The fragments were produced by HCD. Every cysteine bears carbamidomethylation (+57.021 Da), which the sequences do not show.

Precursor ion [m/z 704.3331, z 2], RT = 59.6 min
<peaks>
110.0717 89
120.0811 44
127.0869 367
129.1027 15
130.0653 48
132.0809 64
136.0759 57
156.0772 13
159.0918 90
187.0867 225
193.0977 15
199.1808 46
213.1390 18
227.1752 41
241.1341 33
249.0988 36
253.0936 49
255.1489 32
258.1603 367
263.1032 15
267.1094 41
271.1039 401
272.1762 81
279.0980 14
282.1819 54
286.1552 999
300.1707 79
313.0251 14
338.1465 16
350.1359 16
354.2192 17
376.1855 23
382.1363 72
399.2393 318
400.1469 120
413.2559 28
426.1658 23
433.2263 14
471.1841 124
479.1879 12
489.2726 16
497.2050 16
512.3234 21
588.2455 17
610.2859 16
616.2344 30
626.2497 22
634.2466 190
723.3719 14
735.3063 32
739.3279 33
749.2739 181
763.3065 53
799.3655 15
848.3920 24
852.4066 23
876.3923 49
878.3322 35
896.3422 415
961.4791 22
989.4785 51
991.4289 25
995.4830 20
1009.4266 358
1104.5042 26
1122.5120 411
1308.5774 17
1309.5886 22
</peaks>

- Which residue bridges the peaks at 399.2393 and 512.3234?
  The difference is 113.0841, which corresponds to leucine or isoleucine (L/I), residue mass 113.0841.

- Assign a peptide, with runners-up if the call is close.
  * VWLLFDYAEHD - 0.99

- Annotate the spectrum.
  immonium H 110.0717 | immonium F 120.0811 | immonium Y 136.0759 | immonium W 159.0918 | internal LL-CO 199.1808 | internal LL 227.1752 | internal EH-H2O 249.0988 | y2-H2O 253.0936 | a2 258.1603 | internal FD 263.1032 | internal EH 267.1094 | y2 271.1039 | internal WL-CO 272.1762 | internal DY 279.0980 | b2 286.1552 | internal WL 300.1707 | internal AEH 338.1465 | internal DYA 350.1359 | internal LFD 376.1855 | y3-H2O 382.1363 | b3 399.2393 | y3 400.1469 | internal WLL 413.2559 | internal FDY 426.1658 | y4 471.1841 | internal LLFD 489.2726 | internal FDYA 497.2050 | b4 512.3234 | y5-H2O 616.2344 | y5 634.2466 | y6 749.2739 | y7-H2O 878.3322 | y7 896.3422 | y8 1009.4266 | y9-H2O 1104.5042 | y9 1122.5120

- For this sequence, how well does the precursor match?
  Against the calculated m/z of 704.3326, the error is +0.7 ppm.